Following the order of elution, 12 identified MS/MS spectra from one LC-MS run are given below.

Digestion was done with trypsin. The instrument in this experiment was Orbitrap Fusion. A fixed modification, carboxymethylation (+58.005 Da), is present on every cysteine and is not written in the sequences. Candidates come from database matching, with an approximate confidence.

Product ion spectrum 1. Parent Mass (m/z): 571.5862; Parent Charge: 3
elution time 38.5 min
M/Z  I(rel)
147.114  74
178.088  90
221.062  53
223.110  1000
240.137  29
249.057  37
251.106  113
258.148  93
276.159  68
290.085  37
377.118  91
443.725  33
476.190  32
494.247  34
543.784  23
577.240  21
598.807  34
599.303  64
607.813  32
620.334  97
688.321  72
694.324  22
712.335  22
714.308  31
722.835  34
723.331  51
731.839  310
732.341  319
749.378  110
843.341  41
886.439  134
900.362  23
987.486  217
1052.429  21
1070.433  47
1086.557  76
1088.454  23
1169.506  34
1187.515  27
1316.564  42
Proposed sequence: SYSCQVTHEGSTVEK (prob. 99%)
Elemental formula: C70H109N19O29S | Matched intensity: 87%
Matched peaks: 147.114 is y1 | 276.159 is y2 | 620.334 is y6 | 749.378 is y7 | 886.439 is y8 | 443.725 is y8++ | 987.486 is y9 | 494.247 is y9++ | 1086.557 is y10 | 543.784 is y10++ | 607.813 is y11++ | 688.321 is y12++ | 731.839 is y13++ | 251.106 is b2 | 258.148 is y2-H2O | 598.807 is y11-H2O++ | 599.303 is y11-NH3++ | 722.835 is y13-H2O++ | 723.331 is y13-NH3++ | 223.110 is a2 | 221.062 is SC-CO internal | 249.057 is SC internal | 290.085 is CQ internal | 377.118 is SCQ internal | 476.190 is SCQV internal | 732.341 is y13++ 13C

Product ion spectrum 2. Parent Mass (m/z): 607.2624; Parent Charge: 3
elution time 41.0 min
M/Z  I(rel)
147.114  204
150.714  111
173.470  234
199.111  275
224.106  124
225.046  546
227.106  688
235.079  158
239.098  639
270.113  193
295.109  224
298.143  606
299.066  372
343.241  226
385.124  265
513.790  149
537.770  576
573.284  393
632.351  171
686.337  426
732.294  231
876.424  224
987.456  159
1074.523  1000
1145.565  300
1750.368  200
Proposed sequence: EGTCPEAPTDECKPVK (prob. 90%)
Elemental formula: C74H118N18O31S2 | Matched intensity: 63%
Matched peaks: 147.114 is y1 | 343.241 is y3 | 632.351 is y5 | 876.424 is y7 | 1074.523 is y9 | 537.770 is y9++ | 1145.565 is y10 | 573.284 is y10++ | 686.337 is y12++ | 270.113 is b3-H2O | 199.111 is PT internal | 227.106 is PE internal | 298.143 is PEA internal | 732.294 is PTDECK internal

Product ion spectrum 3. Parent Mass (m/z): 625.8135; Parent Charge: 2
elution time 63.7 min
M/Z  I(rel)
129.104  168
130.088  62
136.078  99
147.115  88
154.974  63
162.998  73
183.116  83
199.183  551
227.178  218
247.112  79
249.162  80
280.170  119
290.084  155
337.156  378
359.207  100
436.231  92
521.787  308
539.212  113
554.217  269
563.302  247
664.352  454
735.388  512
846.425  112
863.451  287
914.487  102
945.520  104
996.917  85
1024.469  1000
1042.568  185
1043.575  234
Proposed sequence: LICQATGFSPR (prob. 99%)
Elemental formula: C54H87N15O17S | Matched intensity: 57%
Matched peaks: 359.207 is y3 | 563.302 is y5 | 664.352 is y6 | 735.388 is y7 | 863.451 is y8 | 1024.469 is y9 | 227.178 is b2 | 846.425 is y8-NH3 | 199.183 is a2 | 290.084 is CQ internal

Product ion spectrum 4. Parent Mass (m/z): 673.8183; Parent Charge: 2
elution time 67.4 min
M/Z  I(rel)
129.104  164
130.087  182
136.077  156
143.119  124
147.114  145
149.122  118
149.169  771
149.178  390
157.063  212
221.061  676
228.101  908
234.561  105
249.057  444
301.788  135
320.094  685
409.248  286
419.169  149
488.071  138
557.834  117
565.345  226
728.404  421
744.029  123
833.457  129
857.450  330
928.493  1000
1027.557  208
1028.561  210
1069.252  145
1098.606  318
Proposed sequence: SCAVAEYGVYVK (prob. 99%)
Elemental formula: C60H91N13O20S | Matched intensity: 62%
Matched peaks: 147.114 is y1 | 409.248 is y3 | 565.345 is y5 | 728.404 is y6 | 857.450 is y7 | 928.493 is y8 | 1027.557 is y9 | 1098.606 is y10 | 249.057 is b2 | 320.094 is b3 | 419.169 is b4 | 129.104 is y1-H2O | 130.087 is y1-NH3 | 221.061 is a2 | 136.077 is Imm-Y | 1028.561 is y9 13C

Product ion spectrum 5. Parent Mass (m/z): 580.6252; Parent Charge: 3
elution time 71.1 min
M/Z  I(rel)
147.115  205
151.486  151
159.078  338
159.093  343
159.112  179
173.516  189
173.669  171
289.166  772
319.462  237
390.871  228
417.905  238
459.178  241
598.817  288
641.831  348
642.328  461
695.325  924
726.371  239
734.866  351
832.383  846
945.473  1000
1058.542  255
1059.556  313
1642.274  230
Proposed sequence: SALWSHLLHYQDNR (prob. 90%)
Elemental formula: C78H114N24O22 | Matched intensity: 69%
Matched peaks: 289.166 is y2 | 695.325 is y5 | 832.383 is y6 | 945.473 is y7 | 1058.542 is y8 | 641.831 is y10++ | 734.866 is y11++ | 159.078 is b2 | 726.371 is b12++ | 159.093 is Imm-W | 642.328 is y10++ 13C

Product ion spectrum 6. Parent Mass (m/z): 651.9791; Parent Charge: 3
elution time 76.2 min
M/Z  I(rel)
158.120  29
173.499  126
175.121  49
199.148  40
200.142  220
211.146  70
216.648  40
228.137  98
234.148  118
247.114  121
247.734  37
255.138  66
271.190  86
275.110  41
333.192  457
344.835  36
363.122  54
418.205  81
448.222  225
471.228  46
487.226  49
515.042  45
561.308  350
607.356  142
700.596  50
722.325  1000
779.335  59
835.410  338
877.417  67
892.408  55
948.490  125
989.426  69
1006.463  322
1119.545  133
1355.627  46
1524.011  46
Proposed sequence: NLNEKDYELLCLDGTR (prob. 99%)
Elemental formula: C82H132N22O31S | Matched intensity: 77%
Matched peaks: 175.121 is y1 | 333.192 is y3 | 448.222 is y4 | 561.308 is y5 | 722.325 is y6 | 835.410 is y7 | 418.205 is y7++ | 948.490 is y8 | 1355.627 is y11 | 228.137 is b2 | 471.228 is b4 | 877.417 is b7 | 1006.463 is b8 | 1119.545 is b9 | 989.426 is b8-NH3 | 200.142 is a2 | 247.114 is LC-CO internal | 275.110 is LC internal

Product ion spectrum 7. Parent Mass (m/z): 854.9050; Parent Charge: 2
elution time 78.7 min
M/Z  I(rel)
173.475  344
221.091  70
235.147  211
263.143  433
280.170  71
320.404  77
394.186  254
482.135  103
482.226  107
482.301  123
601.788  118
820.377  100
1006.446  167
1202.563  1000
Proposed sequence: YVMLPVADQDQCIR (prob. 90%)
Elemental formula: C73H117N19O24S2 | Matched intensity: 72%
Matched peaks: 820.377 is y6 | 1006.446 is y8 | 1202.563 is y10 | 601.788 is y10++ | 263.143 is b2 | 394.186 is b3 | 235.147 is a2

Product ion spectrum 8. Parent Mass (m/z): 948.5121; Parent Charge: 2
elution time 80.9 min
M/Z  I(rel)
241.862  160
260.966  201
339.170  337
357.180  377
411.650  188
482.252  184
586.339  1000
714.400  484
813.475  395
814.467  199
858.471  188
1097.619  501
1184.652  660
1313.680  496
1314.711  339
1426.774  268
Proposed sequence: EVQLLESGGGLVQPGGSLR (prob. 90%)
Elemental formula: C81H138N24O28 | Matched intensity: 76%
Matched peaks: 586.339 is y6 | 714.400 is y7 | 813.475 is y8 | 1097.619 is y12 | 1184.652 is y13 | 1313.680 is y14 | 1426.774 is y15 | 357.180 is b3 | 339.170 is b3-H2O

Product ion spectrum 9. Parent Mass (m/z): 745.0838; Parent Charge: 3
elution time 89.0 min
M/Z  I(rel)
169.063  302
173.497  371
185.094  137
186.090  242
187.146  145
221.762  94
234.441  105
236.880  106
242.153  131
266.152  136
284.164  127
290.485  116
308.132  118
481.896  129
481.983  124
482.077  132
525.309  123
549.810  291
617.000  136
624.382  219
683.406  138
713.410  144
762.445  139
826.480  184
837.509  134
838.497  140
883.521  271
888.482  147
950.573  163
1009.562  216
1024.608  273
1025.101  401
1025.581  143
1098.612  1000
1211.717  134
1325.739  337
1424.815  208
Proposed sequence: GQPSVLQVVNLPIVERPVCK (prob. 90%)
Elemental formula: C99H169N27O29S | Matched intensity: 46%
Matched peaks: 308.132 is y2 | 1098.612 is y9 | 549.810 is y9++ | 1325.739 is y11 | 1424.815 is y12 | 762.445 is y13++ | 826.480 is y14++ | 186.090 is b2 | 169.063 is b2-NH3 | 266.152 is PSV-H2O internal | 284.164 is PSV internal | 525.309 is PSVLQ internal | 624.382 is PSVLQV internal

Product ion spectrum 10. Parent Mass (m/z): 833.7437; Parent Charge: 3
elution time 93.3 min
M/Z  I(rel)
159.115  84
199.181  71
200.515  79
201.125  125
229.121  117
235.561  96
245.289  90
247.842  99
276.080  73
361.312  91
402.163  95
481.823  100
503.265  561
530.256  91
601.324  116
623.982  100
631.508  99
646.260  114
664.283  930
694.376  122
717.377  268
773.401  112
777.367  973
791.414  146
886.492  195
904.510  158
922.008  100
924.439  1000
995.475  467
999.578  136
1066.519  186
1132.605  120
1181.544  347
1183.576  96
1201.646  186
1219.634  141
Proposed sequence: EVGTPHGIILDSVDAAFICPGSSR (prob. 90%)
Elemental formula: C108H171N29O37S | Matched intensity: 78%
Matched peaks: 503.265 is y5 | 664.283 is y6 | 777.367 is y7 | 924.439 is y8 | 995.475 is y9 | 1066.519 is y10 | 1181.544 is y11 | 229.121 is b2 | 791.414 is b8 | 904.510 is b9 | 1132.605 is b11 | 717.377 is b14++ | 773.401 is b8-H2O | 886.492 is b9-H2O | 999.578 is b10-H2O | 1201.646 is b12-H2O | 601.324 is b12-H2O++ | 201.125 is a2

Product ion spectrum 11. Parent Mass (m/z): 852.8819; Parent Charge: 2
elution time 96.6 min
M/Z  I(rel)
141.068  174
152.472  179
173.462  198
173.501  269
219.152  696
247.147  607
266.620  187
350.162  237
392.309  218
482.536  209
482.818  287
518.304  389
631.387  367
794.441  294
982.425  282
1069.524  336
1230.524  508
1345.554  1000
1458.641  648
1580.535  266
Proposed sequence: VFLDCCNYITELR (prob. 90%)
Elemental formula: C74H113N17O25S2 | Matched intensity: 61%
Matched peaks: 518.304 is y4 | 631.387 is y5 | 794.441 is y6 | 1230.524 is y9 | 1345.554 is y10 | 1458.641 is y11 | 247.147 is b2 | 219.152 is a2

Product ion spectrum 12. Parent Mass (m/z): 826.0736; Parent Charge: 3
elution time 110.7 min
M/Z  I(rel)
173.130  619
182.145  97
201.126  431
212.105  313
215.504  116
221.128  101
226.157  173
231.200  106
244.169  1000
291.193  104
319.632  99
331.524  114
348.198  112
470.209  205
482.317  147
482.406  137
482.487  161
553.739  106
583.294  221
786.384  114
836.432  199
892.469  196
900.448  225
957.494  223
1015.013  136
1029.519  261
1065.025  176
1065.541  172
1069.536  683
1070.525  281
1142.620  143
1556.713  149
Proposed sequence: SLFTDLEAENDVLHCVAFAVPK (prob. 90%)
Elemental formula: C111H170N26O36S | Matched intensity: 46%
Matched peaks: 244.169 is y2 | 892.469 is y8 | 1029.519 is y9 | 1142.620 is y10 | 900.448 is y16++ | 1065.025 is y19++ | 201.126 is b2 | 348.198 is b3 | 226.157 is y2-H2O | 173.130 is a2